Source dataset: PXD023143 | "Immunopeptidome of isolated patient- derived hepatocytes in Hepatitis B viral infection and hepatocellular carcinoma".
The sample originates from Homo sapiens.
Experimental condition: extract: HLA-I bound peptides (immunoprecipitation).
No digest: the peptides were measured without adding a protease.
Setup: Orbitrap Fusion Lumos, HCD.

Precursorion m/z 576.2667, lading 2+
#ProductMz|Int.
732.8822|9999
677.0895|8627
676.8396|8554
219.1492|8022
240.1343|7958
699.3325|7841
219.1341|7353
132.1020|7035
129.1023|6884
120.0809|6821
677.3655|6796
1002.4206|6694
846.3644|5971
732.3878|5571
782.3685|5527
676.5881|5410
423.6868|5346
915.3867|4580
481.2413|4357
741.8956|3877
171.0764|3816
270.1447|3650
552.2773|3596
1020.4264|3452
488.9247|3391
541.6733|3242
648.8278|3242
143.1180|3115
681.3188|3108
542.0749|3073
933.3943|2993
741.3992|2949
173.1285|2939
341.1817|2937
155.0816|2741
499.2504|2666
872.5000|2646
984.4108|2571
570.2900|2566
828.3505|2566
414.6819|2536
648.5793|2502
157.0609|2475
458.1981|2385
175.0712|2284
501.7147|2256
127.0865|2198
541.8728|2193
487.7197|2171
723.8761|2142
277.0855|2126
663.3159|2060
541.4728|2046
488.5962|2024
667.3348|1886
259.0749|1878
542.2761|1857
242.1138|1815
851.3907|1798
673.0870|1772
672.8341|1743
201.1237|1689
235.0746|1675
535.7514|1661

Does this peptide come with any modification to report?
Yes, report cyclisation to pyroglutamate on the N-terminus and oxidation on M8.

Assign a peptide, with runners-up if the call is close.
#1 (-17.03)-QKTGTAEM(+15.99)SSI, probability 99%

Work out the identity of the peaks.
132.1020	y1
201.1237	y2-H2O
219.1341	y2
240.1343	b2
341.1817	b3
414.6819	b8-H2O++
423.6868	b8++
458.1981	b9-H2O++
481.2413	b5-H2O
499.2504	b5
501.7147	b10-H2O++
552.2773	b6-H2O
570.2900	b6
681.3188	b7-H2O
699.3325	b7
782.3685	b8-CH4SO
828.3505	b8-H2O
846.3644	b8
915.3867	b9-H2O
933.3943	b9
1002.4206	b10-H2O
1020.4264	b10